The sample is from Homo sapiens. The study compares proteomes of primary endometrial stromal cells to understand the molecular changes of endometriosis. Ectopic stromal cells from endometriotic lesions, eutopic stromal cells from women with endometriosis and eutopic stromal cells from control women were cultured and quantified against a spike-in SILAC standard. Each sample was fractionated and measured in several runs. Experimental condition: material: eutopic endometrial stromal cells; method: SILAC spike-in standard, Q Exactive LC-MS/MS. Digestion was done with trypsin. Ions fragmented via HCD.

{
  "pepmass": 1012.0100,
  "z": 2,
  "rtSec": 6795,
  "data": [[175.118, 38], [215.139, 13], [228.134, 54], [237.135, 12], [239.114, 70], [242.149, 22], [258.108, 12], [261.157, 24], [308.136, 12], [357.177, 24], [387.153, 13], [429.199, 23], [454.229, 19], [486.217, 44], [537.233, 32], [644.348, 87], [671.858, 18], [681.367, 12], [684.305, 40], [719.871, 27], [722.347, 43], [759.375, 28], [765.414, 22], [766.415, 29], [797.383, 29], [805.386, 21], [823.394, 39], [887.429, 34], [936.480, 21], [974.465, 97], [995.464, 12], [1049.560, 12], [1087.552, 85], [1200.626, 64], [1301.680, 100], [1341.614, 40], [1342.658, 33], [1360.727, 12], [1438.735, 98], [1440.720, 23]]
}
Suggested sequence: VQEQ(deam)VHTLLSQDQAQAAR [0.99]
Modified residues: deamidation on Q4 | Chemical formula: C84H139N27O31 | Mass error: -3.7 ppm | Bond coverage: 12 of 17 | From protein: Cytoskeleton-associated protein 4 (CKAP4, Q07065) | Location: 506-523 | Taxon: Homo sapiens | Order not shown by the fragments: V1-Q2, Q13-A17
Assigned peaks:
m/z 1301.680: y12
m/z 1438.735: y13
m/z 974.465: y9
m/z 644.348: y6
m/z 1087.552: y10
m/z 239.114: int(HT)
m/z 1200.626: y11
m/z 228.134: b2
m/z 486.217: b4
m/z 722.347: b6
m/z 823.394: b7
m/z 175.118: y1
m/z 887.429: y8
m/z 759.375: y7
m/z 719.871: y13^2
m/z 357.177: b3
m/z 805.386: b7-H2O
m/z 936.480: b8
m/z 387.153: int(QEQ(deam))
m/z 215.139: int(TL)
m/z 1049.560: b9
m/z 237.135: int(VH)
m/z 258.108: int(QE)